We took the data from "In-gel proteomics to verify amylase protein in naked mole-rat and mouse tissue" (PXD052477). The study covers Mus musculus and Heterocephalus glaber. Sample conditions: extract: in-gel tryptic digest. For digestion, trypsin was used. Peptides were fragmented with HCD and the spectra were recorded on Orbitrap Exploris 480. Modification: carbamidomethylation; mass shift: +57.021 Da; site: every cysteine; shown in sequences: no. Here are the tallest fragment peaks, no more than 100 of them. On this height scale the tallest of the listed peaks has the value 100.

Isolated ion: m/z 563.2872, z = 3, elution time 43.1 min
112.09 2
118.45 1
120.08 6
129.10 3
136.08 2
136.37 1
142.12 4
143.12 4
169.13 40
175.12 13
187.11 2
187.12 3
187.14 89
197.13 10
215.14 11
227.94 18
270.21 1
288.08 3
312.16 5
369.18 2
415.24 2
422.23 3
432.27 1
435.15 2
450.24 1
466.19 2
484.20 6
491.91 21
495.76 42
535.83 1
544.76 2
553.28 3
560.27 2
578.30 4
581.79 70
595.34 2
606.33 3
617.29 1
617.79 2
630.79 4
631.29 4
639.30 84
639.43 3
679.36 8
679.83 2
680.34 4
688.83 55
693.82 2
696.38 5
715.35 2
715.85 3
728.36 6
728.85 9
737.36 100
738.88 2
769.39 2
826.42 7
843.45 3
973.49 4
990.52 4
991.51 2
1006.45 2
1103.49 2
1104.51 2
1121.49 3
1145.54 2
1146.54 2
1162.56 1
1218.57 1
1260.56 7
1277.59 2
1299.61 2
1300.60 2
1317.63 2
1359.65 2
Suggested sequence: TIPVDGDFFTYTRR
Confidence: 0.99
Chemical formula: C77H114N20O23
Theoretical neutral mass: 1686.8366 Da
Precursor mass error: +1.9 ppm
Cleavages seen: 11 of 13
Measured neutral mass: 1686.840 Da
Stretches of unproven order: T1-I2, T12-R13
Annotated peaks: 112.09 Imm-R-17 | 120.08 Imm-F | 136.08 Imm-Y | 175.12 y1 | 187.14 a2 | 197.13 b2-18 | 215.14 b2 | 288.08 int. DGD | 312.16 int. PVD | 369.18 int. PVDG | 415.24 y3-17 | 422.23 y6^2 | 432.27 y3 | 435.15 int. DGDF | 484.20 int. PVDGD | 491.91 y12^3 | 495.76 y7^2 | 544.76 y8-17^2 | 553.28 y8^2 | 578.30 y4-17 | 581.79 y9^2 | 595.34 y4 | 630.79 y10-17^2 | 631.29 y10-17^2 13C | 639.30 y10^2 | 679.36 y5-17 | 679.83 y11-18^2 | 688.83 y11^2 | 696.38 y5 | 728.36 y12-18^2 | 728.85 y12-17^2 | 737.36 y12^2 | 826.42 y6-17 | 843.45 y6 | 973.49 y7-17 | 990.52 y7 | 1145.54 y9-17 | 1162.56 y9 | 1260.56 y10-17 | 1277.59 y10